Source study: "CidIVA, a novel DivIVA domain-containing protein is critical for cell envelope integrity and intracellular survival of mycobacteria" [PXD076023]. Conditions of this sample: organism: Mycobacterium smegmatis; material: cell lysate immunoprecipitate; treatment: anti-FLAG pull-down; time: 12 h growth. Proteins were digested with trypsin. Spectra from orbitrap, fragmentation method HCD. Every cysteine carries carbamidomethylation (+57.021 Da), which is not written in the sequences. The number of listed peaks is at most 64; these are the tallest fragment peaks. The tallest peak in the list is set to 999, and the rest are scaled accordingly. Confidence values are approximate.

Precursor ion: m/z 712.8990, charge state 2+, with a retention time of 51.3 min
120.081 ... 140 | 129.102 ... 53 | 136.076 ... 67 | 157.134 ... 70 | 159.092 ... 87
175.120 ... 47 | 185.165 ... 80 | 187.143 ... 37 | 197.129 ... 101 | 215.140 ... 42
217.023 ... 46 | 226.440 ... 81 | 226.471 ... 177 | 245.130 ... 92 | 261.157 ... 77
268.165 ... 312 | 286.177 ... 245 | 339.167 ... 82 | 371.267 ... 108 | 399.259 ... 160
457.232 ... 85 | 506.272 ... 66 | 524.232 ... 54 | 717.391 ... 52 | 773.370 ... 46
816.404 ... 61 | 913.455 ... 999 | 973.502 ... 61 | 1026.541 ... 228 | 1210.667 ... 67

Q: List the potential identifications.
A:
1) ITAILPFYPYAR 99%

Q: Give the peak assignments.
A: y1 +R 175.120 | y4 +PYA 506.272 | y6 +FY 816.404 | y7 +P 913.455 | y7^2 457.232 | y8 +L 1026.541 | y10 +AI 1210.667 | b2 +IT 215.140 | b3 +A 286.177 | b4 +I 399.259 | b2-H2O 197.129 | b3-H2O 268.165 | a2 187.143 | a4 371.267 | internal PF 245.130 | Imm-F 120.081 | Imm-Y 136.076

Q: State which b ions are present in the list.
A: b2, b3 and b4.

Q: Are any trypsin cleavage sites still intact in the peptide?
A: Zero.

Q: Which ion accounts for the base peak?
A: The ion y7 accounts for m/z 913.455: the last 7 residues (PFYPYAR), charge 1+.